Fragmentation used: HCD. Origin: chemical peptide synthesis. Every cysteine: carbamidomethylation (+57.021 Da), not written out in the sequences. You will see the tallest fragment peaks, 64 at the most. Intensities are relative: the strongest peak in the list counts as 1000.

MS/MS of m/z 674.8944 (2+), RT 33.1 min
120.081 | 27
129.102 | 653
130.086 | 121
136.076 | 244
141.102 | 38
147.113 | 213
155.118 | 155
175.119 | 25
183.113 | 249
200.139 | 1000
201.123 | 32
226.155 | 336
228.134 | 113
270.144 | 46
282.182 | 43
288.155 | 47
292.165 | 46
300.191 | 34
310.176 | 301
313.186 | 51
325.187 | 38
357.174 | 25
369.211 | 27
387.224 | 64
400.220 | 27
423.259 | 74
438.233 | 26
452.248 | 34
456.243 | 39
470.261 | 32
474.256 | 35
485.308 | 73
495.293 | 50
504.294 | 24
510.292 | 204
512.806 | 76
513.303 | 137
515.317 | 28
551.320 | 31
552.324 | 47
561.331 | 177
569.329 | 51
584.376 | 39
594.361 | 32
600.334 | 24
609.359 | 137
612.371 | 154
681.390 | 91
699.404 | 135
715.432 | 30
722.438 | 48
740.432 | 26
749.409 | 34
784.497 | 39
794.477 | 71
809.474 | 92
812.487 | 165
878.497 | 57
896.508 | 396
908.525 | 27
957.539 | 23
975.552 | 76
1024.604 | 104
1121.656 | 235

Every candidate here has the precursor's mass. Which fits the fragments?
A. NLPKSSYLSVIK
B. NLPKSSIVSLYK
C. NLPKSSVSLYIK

NLPKSSIVSLYK, choice B. The matched b and y ions number 11 for A, 15 for B and 11 for C.

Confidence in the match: 99%
Fragment annotation: 129.102 = y1-H2O, 130.086 = y1-NH3, 136.076 = imm. Y, 147.113 = y1, 183.113 = int(SI-H2O), 200.139 = a2, 201.123 = int(SI), 226.155 = int(PK), 228.134 = b2, 270.144 = int(SSI-H2O), 282.182 = int(SIV-H2O), 288.155 = int(SSI), 292.165 = y2-H2O, 300.191 = int(SIV), 310.176 = y2, 313.186 = int(PKS), 325.187 = b3, 387.224 = int(SSIV), 400.220 = int(PKSS), 423.259 = y3, 504.294 = y9-NH3++, 510.292 = y4, 512.806 = y9++, 513.303 = int(PKSSI), 552.324 = y10-H2O++, 561.331 = y10++, 609.359 = y5, 612.371 = int(PKSSIV), 722.438 = y6, 740.432 = b7, 809.474 = y7, 878.497 = y8-H2O, 896.508 = y8, 908.525 = b9-H2O, 1024.604 = y9, 1121.656 = y10